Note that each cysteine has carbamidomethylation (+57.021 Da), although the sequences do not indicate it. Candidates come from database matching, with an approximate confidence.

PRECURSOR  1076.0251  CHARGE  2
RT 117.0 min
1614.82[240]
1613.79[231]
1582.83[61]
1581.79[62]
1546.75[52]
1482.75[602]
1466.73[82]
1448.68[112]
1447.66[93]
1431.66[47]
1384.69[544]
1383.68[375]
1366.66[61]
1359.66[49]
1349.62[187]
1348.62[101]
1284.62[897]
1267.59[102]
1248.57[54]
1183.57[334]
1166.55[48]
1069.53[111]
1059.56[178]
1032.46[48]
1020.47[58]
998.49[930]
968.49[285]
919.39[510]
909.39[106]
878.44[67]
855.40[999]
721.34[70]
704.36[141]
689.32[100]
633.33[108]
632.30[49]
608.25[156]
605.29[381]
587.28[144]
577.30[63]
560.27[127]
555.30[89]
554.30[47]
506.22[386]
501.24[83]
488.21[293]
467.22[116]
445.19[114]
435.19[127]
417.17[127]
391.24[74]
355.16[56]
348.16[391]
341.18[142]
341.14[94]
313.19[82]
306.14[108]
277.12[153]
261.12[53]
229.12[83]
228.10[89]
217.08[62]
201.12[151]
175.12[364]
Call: SAFEAVVVTNTLPQEENM(+15.99)R (90%)
Mods: oxidation on M18; Molecular formula: C91H147N25O33S; Theoretical neutral mass: 2150.0314 Da; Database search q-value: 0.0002; Organism: Schistosoma mansoni; Observed mass: 2150.036 Da
Ions assigned:
175.12,y(1)
306.14,b(3)
348.16,internal AFE
355.16,internal PQE
417.17,b(4)-H2O
435.19,b(4)
488.21,b(5)-H2O
501.24,y(4)-CH4SO
506.22,b(5)
577.30,a(6)
587.28,b(6)-H2O
605.29,b(6)
704.36,b(7)
855.40,y(7)-CH4SO
919.39,y(7)
1069.53,y(9)-CH4SO
1183.57,y(10)-CH4SO
1284.62,y(11)-CH4SO
1348.62,y(11)
1383.68,y(12)-CH4SO
1384.69,y(12)-CH4SO M+1
1482.75,y(13)-CH4SO
1546.75,y(13)

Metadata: The origin of the sample is Schistosoma mansoni. Experimental condition: material: male posterior third (back end); time: adult, 45 days after mouse infection; sex: male. Digestion of the proteins employed trypsin.